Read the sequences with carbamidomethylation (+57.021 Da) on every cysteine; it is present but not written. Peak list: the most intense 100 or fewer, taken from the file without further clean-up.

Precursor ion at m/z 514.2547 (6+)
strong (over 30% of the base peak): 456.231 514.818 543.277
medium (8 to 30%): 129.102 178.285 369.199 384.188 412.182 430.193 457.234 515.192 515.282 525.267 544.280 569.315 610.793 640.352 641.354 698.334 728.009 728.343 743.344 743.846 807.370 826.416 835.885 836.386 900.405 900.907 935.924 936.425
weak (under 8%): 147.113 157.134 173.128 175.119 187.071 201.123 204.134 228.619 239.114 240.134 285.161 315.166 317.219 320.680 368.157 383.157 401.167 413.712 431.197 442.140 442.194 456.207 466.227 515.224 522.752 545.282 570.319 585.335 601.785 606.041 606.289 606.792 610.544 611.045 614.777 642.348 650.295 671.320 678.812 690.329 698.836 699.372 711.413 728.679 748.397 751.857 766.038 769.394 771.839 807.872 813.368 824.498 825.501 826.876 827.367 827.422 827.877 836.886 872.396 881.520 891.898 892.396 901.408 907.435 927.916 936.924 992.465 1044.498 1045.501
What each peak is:
175.119 → y1 +R
369.199 → y3 +GH
456.231 → y4 +S
228.619 → y4^2+
569.315 → y5 +L
285.161 → y5^2+
640.352 → y6 +A
320.680 → y6^2+
769.394 → y7 +E
826.416 → y8 +G
413.712 → y8^2+
606.289 → y11^2+ +QEQ
698.334 → y13^2+ +PS
728.009 → y21^3+
315.166 → b3 +KGE
430.193 → b4 +D
543.277 → b5 +L
642.348 → b6 +V
699.372 → b7 +G
412.182 → b4-H2O
525.267 → b5-H2O
515.282 → a5
173.128 → int SL-CO
187.071 → int GE
201.123 → int SL
442.194 → int PSQE
431.197 → b4 isotope
457.234 → y4 isotope
544.280 → b5 isotope
545.282 → b5 2nd isotope
570.319 → y5 isotope
606.792 → y11^2+ isotope
641.354 → y6 isotope
698.836 → y13^2+ isotope
728.343 → y21^3+ isotope
728.679 → y21^3+ 2nd isotope
827.422 → y8 isotope
Likeliest peptide: KGEDLVGSLNGGHANVHPSQEQGEALSGHR
Conf.: very strong
Modifications: none; Calculated mass: 3079.4820 Da; Precursor mass error: +0.8 ppm; Matched intensity: 52%; Backbone bonds with an ion: 15 of 29; Source protein: UV radiation resistance-associated gene protein (UVRAG, Q9P2Y5); Organism: Homo sapiens; Precursor neutral mass: 3079.485 Da

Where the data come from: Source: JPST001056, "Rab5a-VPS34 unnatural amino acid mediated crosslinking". Source organism: Homo sapiens. Conditions of this sample: material: SDS-PAGE gel band of crosslinked product (~126 kDa); treatment: crosslinking with Rab5a(Q79L)-GTP carrying BrCO6K at position 84; crosslinking partner: VPS34 complex II. Digestion protease: trypsin. Acquisition instrument: Orbitrap Fusion Lumos.